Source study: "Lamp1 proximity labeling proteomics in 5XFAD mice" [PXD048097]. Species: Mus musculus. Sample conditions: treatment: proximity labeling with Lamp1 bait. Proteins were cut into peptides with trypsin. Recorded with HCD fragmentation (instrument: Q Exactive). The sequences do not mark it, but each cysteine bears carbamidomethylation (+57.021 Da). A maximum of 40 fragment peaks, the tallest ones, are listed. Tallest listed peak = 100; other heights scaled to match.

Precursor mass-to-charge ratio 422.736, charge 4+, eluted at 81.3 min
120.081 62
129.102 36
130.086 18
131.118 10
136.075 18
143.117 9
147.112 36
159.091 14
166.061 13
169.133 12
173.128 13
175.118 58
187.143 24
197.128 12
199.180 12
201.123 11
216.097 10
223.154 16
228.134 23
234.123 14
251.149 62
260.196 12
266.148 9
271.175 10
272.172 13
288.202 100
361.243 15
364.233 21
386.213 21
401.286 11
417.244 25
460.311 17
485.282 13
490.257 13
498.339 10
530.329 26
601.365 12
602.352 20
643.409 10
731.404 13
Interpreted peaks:
mz,ion
175.12,y1
288.20,y2
401.29,y3
731.40,y6
251.15,b2
364.23,b3
271.18,y2-NH3
223.15,a2
Peptide call: LHISQLQHENSILR (99%)
Modifications: none; Elemental formula: C73H122N24O22; Calculated mass: 1686.9166 Da; Explained intensity: 34%; Backbone bonds with an ion: 6 of 13; Taxon: Mus musculus; Order not shown by the fragments: L1-H2, S4-H8, E9-S11